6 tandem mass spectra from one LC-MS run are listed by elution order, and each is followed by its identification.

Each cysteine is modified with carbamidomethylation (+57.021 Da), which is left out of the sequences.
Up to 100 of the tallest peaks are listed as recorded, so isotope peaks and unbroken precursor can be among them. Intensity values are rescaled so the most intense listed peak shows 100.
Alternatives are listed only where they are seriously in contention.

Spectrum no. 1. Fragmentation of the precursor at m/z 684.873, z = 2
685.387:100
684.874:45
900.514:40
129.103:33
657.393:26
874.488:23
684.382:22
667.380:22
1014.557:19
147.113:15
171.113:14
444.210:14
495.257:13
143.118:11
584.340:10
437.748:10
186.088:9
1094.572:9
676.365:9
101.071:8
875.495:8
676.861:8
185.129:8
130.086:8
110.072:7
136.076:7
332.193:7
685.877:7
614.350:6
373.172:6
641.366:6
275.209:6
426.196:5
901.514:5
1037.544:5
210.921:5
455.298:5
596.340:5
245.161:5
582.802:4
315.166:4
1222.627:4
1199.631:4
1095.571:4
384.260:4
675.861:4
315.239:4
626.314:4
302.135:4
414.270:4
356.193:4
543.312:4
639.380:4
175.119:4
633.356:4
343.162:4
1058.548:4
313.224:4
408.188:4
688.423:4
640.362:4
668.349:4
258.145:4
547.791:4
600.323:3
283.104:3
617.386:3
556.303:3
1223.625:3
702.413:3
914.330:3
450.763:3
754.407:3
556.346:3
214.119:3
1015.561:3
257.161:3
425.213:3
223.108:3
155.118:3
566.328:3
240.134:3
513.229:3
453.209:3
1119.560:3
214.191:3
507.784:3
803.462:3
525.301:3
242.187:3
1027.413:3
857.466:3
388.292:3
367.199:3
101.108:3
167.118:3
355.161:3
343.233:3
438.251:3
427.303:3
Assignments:
684.87,prec++
129.10,y_1-H2O
874.49,b_8
147.11,y_1
495.26,y_4
437.75,b_8++
1094.57,b_10
676.37,prec-NH3++
101.07,Imm-Q
875.50,b_8 iso1
676.86,prec-NH3++ iso1
130.09,y_1-NH3
110.07,Imm-H
136.08,Imm-Y
332.19,y_3
1037.54,b_9
315.17,y_3-NH3
1222.63,b_11
1095.57,b_10 iso1
675.86,prec-H2O++
688.42,b_6
258.15,y_2-NH3
547.79,b_10++
617.39,b_5
1223.63,b_11 iso1
257.16,y_2-H2O
857.47,b_8-NH3
101.11,Imm-K
438.25,b_8++ iso1
Assignment: RPLHIAADYGQK (confident, 99%)
Mods: none | Backbone bonds with an ion: 6 of 11 | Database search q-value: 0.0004

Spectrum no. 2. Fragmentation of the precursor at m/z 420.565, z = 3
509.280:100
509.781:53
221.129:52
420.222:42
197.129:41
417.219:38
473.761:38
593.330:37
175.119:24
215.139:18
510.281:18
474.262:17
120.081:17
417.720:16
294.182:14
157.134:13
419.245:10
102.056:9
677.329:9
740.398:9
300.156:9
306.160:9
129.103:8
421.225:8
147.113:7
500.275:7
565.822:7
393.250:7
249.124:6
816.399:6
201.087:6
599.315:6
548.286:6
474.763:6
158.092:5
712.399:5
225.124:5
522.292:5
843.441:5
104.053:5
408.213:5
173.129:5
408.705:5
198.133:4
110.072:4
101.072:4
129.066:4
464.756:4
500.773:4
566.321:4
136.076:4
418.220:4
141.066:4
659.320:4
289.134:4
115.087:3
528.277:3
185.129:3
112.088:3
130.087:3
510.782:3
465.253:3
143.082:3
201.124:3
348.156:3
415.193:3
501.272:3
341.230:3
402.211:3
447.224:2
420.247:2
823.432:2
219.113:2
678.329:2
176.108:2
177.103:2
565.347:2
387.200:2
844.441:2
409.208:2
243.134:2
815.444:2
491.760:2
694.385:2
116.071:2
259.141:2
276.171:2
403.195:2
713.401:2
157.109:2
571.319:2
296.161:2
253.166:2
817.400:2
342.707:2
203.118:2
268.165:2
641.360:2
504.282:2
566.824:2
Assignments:
509.28,y_8++
509.78,y_8++ iso1
417.22,y_6++
473.76,y_7++
175.12,y_1
215.14,a_2
510.28,y_8++ iso2
474.26,y_7++ iso1
417.72,y_6++ iso1
157.13,int(LA-CO)
102.06,a_1
677.33,y_5
306.16,y_2
500.28,y_8-H2O++
565.82,y_9++
816.40,y_6-NH3
548.29,y_4
474.76,y_7++ iso2
158.09,y_1-NH3
712.40,b_6
225.12,b_2-H2O
104.05,Imm-M
408.21,y_6-H2O++
408.71,y_6-NH3++
464.76,y_7-H2O++
500.77,y_8-H2O++ iso1
566.32,y_9++ iso1
418.22,y_6++ iso2
659.32,y_5-H2O
289.13,y_2-NH3
528.28,int(IREE)
185.13,int(LA)
112.09,Imm-R-NH3
510.78,y_8++ iso3
415.19,int(REE)
501.27,y_8-H2O++ iso2
341.23,int(AIR)
823.43,b_7-H2O
678.33,y_5 iso1
565.35,b_5-H2O
409.21,y_6-NH3++ iso1
243.13,b_2
694.39,b_6-H2O
713.40,b_6 iso1
157.11,y_1-H2O
296.16,b_3-H2O
817.40,y_6-NH3 iso1
566.82,y_9++ iso2
Assignment: ELAIREELMR (confident, 99%)
Mods: none | Backbone bonds with an ion: 8 of 9 | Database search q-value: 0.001
Likely interfering peptide: TFAEVFK (2+), giving y_1 147.11, b_2 249.12, y_2 294.18, y_3 393.25, y_4 522.29, y_5 593.33, y_6 740.40

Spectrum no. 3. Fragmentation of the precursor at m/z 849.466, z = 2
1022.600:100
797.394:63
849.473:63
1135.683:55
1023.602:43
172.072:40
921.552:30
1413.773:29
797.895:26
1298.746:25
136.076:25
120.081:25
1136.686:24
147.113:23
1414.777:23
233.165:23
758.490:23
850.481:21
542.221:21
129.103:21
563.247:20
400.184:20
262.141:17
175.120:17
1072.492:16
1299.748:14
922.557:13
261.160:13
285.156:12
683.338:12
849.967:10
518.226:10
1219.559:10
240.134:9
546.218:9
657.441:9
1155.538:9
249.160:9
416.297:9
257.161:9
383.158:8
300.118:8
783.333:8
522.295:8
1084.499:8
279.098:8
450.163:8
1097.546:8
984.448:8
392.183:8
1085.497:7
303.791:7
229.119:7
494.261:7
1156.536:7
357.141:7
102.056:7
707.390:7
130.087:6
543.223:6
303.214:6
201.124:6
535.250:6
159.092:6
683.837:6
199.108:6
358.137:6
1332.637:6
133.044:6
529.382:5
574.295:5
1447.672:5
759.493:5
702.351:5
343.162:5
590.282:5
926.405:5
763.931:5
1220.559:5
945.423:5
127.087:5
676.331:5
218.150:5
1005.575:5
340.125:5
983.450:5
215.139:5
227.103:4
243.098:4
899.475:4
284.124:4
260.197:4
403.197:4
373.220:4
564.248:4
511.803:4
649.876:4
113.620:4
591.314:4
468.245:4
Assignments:
1022.60,y_8
1135.68,y_9
1023.60,y_8 iso1
172.07,b_2
921.55,y_7
1413.77,y_11
1298.75,y_10
136.08,Imm-Y
1136.69,y_9 iso1
1414.78,y_11 iso1
758.49,y_6
563.25,b_5
400.18,b_4
175.12,y_1
1299.75,y_10 iso1
922.56,y_7 iso1
285.16,b_3
546.22,b_5-NH3
657.44,y_5
416.30,y_3
257.16,a_3
383.16,b_4-NH3
279.10,int(DY)
392.18,int(IDY)
229.12,int(ID)
707.39,y_11++
303.21,y_2
201.12,int(ID-CO)
535.25,a_5
529.38,y_4
759.49,y_6 iso1
343.16,int(NID)
763.93,y_12++
676.33,b_6
1005.58,y_8-NH3
215.14,int(IT)
564.25,b_5 iso1
511.80,y_8++
649.88,y_10++
Assignment: GNIDYITYTQILKR (confident, 99%)
Mods: none | Backbone bonds with an ion: 12 of 13 | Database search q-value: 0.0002

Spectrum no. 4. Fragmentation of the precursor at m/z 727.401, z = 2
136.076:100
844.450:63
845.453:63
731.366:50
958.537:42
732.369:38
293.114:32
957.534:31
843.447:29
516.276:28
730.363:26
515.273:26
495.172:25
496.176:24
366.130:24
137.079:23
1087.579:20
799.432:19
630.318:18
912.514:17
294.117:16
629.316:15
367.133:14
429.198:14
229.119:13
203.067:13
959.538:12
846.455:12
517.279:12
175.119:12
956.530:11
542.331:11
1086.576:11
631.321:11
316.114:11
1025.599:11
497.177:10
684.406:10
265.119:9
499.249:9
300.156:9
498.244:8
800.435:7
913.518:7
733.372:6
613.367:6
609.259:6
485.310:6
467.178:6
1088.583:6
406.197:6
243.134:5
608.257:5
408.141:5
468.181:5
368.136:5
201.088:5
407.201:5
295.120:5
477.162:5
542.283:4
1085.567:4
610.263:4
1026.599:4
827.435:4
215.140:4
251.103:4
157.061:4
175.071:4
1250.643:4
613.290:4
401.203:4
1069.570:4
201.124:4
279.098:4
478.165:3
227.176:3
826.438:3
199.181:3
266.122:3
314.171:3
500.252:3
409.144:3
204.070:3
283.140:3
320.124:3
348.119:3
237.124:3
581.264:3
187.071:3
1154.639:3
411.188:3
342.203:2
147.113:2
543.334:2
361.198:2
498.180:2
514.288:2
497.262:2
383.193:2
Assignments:
799.43,y_8
912.51,y_9
429.20,b_4
229.12,b_2
542.33,y_5
1025.60,y_10
684.41,y_7
300.16,b_3
800.44,y_8 iso1
913.52,y_9 iso1
613.37,y_6
485.31,y_4
542.28,b_5
1026.60,y_10 iso1
401.20,a_4
201.12,a_2
1154.64,y_11
411.19,b_4-H2O
147.11,y_1
543.33,y_5 iso1
514.29,a_5
Assignment: IDAELLDAAGPQLK (fairly confident, 90%)
Mods: none | Backbone bonds with an ion: 10 of 13 | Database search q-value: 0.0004

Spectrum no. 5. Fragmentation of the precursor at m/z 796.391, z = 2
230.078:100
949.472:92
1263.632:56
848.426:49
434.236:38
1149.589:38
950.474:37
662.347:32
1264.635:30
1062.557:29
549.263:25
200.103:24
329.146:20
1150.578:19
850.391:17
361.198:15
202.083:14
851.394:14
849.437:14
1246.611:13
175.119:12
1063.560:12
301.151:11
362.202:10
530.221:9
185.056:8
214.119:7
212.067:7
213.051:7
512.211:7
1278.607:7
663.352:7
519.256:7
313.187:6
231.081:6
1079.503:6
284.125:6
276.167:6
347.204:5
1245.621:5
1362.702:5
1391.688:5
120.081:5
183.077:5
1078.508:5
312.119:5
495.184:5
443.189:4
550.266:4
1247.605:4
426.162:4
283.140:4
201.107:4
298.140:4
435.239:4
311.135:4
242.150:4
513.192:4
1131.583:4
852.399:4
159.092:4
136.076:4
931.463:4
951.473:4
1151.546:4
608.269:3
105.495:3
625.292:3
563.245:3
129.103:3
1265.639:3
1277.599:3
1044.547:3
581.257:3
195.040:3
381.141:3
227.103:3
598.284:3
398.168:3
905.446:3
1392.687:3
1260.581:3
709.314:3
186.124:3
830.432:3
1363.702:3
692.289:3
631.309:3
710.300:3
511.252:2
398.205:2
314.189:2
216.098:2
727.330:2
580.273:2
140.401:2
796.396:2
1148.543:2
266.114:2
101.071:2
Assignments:
230.08,b_2
949.47,y_8
1263.63,y_11
848.43,y_7
434.24,y_4
1149.59,y_10
950.47,y_8 iso1
662.35,y_6
1264.64,y_11 iso1
1062.56,y_9
549.26,y_5
329.15,b_3
202.08,a_2
1246.61,y_11-NH3
1063.56,y_9 iso1
301.15,a_3
530.22,b_5
214.12,int(NV)
212.07,b_2-H2O
213.05,b_2-NH3
512.21,b_5-H2O
663.35,y_6 iso1
231.08,b_2 iso1
1245.62,y_11-H2O
1362.70,y_12
312.12,b_3-NH3
443.19,b_4
550.27,y_5 iso1
1247.61,y_11-NH3 iso1
426.16,b_4-NH3
435.24,y_4 iso1
311.14,b_3-H2O
513.19,b_5-NH3
1131.58,y_10-H2O
159.09,Imm-W
931.46,y_8-H2O
951.47,y_8 iso2
625.29,b_6-H2O
129.10,y_1-H2O
1265.64,y_11 iso2
1044.55,y_9-H2O
186.12,int(NV-CO)
1363.70,y_12 iso1
727.33,b_7-NH3
Assignment: DNVNSLTWLDDATK (fairly confident, 90%)
Mods: none | Backbone bonds with an ion: 9 of 13 | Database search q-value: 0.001

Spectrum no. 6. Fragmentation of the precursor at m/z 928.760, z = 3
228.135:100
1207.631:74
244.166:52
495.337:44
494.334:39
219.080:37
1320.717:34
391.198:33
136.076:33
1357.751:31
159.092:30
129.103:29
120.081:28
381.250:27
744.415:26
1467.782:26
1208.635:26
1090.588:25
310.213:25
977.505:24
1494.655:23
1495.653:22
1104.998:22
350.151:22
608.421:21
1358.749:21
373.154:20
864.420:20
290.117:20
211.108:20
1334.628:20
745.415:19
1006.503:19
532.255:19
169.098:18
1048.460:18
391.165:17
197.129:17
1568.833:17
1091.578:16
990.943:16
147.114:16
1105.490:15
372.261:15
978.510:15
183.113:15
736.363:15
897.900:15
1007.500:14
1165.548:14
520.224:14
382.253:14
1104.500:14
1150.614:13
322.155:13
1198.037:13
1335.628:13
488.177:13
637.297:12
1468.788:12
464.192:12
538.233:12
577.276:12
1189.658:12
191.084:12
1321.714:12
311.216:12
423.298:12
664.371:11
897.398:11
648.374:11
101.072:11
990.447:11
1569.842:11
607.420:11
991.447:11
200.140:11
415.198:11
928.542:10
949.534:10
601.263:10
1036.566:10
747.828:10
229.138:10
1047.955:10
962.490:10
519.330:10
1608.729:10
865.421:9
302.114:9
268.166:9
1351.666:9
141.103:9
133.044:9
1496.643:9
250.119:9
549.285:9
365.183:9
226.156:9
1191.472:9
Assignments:
228.14,b_2
244.17,y_2
391.20,b_3
136.08,Imm-Y
159.09,Imm-W
129.10,y_1-H2O
120.08,Imm-F
1494.66,y_12
1495.65,y_12 iso1
1105.00,y_18++ iso1
373.15,int(WGE)
211.11,b_2-NH3
1334.63,y_11
1048.46,y_17++ iso1
990.94,y_16++ iso1
147.11,y_1
1105.49,y_18++ iso2
372.26,y_3
897.90,y_15++ iso1
1104.50,y_18++
1335.63,y_11 iso1
488.18,int(DWGE)
464.19,int(NYW)
577.28,b_4
897.40,y_15++
648.37,y_5
990.45,y_16++
991.45,y_16++ iso2
200.14,a_2
415.20,int(WLD)
747.83,y_12++
229.14,b_2 iso1
1047.96,y_17++
962.49,y_8
519.33,y_4
133.04,Imm-C(cam)
549.29,a_4
226.16,y_2-H2O
Assignment: LNYWLDWGEICNEENAEEFKPK (confident, 99%)
Mods: only the fixed ones | Backbone bonds with an ion: 14 of 21 | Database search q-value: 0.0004

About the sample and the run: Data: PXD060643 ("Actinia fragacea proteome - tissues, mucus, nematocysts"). In terms of species, the sample is from Actinia fragacea. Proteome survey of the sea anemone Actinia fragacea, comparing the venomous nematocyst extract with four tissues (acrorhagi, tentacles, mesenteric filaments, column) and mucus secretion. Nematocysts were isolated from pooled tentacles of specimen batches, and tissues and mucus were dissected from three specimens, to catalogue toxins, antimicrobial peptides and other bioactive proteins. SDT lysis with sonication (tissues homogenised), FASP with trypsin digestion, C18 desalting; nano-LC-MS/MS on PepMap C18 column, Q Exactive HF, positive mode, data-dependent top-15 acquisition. Experimental condition: extract: SDT buffer protein extract, trypsin digest. The proteins were cleaved with trypsin. These are HCD spectra acquired on Q Exactive HF.